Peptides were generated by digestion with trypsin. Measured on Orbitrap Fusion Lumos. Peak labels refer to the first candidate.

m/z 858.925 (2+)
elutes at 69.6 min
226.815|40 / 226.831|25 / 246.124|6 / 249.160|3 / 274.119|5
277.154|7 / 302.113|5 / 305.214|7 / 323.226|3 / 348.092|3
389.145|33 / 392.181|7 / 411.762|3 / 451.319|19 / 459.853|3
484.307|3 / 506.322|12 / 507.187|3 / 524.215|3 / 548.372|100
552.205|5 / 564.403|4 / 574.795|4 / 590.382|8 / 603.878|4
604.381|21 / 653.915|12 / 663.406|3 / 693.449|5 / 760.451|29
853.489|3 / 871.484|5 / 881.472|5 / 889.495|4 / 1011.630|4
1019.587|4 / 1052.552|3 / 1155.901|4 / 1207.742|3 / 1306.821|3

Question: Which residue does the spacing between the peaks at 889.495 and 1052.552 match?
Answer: Taking the difference yields 163.057, in agreement with tyrosine (Y), residue mass 163.063.

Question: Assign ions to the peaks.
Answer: y2 at 548.37, b3 at 389.15, y4 at 760.45, y1 at 451.32, YL internal at 277.15, DYL internal at 392.18, whole tag at 305.21, a2 at 246.12, b4 at 552.21, y5-H2O at 871.48, b2 at 274.12, WD internal at 302.11, y5 at 889.50, y6 at 1052.55, a4 at 524.22, YL-CO internal at 249.16, y3 at 663.41

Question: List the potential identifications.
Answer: SWDYLYEPDPK[+304.2071] (prob. 99%)

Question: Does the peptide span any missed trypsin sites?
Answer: Zero missed sites.

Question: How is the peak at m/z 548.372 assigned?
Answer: The peak at m/z 548.372 is y2: the last 2 residues (PK), charge 1+.

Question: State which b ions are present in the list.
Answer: b2, b3 and b4.

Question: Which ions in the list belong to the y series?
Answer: y1, y2, y3, y4, y5 and y6.